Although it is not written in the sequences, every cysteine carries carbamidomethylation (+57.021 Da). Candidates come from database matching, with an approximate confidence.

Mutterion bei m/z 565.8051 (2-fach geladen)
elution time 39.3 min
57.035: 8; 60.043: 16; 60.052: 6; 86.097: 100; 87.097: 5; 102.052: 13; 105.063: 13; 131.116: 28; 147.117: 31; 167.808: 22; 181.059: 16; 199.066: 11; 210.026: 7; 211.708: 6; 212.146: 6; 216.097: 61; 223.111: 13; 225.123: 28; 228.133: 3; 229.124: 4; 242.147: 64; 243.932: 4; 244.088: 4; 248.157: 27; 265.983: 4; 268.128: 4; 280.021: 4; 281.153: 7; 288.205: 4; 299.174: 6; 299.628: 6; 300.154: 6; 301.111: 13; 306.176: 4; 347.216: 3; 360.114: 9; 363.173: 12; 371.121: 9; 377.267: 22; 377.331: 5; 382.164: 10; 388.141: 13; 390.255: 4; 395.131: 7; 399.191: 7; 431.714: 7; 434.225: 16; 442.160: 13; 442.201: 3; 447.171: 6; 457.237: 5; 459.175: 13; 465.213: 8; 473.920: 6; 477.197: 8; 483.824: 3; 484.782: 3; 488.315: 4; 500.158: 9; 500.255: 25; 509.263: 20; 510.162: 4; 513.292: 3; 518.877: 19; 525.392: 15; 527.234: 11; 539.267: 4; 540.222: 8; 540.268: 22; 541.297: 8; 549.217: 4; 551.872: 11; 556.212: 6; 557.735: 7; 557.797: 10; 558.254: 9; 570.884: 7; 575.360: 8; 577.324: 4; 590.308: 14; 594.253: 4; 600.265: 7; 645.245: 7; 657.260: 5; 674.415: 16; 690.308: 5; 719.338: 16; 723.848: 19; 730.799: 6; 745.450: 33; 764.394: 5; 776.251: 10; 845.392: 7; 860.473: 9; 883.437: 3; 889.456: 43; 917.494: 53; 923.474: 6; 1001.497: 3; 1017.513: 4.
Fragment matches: y2 +TK at 248.16, y4 +AD at 434.23, y6 +GV at 590.31, y7 +E at 719.34, y9 +GL at 889.46, y10 +Q at 1017.51, y10 2+ at 509.26, b2 +IQ at 242.15, b3 +G at 299.17, b5 +LE at 541.30, b9 at 883.44, y10-H2O 2+ at 500.26, b2-NH3 at 225.12, b3-H2O at 281.15, GVA internal at 228.13, GLE internal at 300.15, imm(L/I) at 86.10
Candidates:
  IQGLEGVADTK | very high, 98%
Mods: none
Molecular formula: C48H83N13O18
Monoisotopic mass: 1129.5979 Da
Share of listed intensity explained: 31%
Bond coverage: 7 of 10

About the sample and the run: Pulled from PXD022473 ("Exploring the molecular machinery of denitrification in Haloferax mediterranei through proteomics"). Sample species: Haloferax mediterranei ATCC 33500. Sample details: strain: R-4 (ATCC 33500); material: membrane fraction (detergent micelles); genotype: wild type; treatment: anaerobic with 50 mM nitrate (denitrifying); time: 6 days anaerobic incubation; medium: 20% salt water with 0.5% yeast extract; extract: Triton X-100 solubilised membrane proteins; method: reversed-phase peptide LC, positive ESI QTOF, Auto MS/MS. Enzyme: trypsin. Note that fragmentation was by CID.